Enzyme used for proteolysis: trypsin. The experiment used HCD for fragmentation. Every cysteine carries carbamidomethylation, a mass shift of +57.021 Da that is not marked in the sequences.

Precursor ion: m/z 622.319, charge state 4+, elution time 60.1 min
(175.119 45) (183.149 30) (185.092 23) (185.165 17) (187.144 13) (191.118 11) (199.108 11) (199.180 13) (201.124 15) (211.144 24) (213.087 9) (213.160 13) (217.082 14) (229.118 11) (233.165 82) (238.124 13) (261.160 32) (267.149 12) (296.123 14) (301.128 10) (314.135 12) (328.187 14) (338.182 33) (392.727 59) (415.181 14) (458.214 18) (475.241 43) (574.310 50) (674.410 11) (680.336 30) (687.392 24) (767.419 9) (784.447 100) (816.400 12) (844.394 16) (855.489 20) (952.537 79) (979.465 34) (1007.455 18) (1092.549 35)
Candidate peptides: no confident match